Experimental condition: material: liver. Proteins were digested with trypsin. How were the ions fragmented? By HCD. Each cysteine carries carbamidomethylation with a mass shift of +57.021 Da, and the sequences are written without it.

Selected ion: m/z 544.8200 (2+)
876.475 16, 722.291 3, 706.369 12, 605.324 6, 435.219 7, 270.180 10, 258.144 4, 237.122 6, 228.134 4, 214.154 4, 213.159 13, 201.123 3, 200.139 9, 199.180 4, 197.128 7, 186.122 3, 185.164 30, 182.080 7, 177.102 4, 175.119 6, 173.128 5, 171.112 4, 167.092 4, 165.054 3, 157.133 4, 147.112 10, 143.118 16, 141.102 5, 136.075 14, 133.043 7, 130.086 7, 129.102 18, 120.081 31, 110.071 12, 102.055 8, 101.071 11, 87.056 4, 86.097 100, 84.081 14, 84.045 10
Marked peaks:
- y1, 147.112
- y5, 435.219
- y7, 605.324
- y8, 706.369
- y10, 876.475
- b2, 213.159
- b3, 270.180
- y1-H2O, 129.102
- y1-NH3, 130.086
- y2-H2O, 186.122
- a2, 185.164
- internal-LG-CO, 143.118
- internal-LG, 171.112
- internal-IS-CO, 173.128
- internal-IS, 201.123
- internal-GIS, 258.144
- imm. K-NH3, 84.081
- imm. L/I, 86.097
Sequences that fit:
#1 VLGLTGISGSGK, probability 98%
Chemical formula: C47H85N13O16
Theoretical neutral mass: 1087.6237 Da
Mass error: +1.6 ppm
Explained intensity: 63%
Bond coverage: 6 of 11
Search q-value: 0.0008
Observed mass: 1087.625 Da
Residues whose order the peaks leave open: V1-L2, G6-I7, S8-G11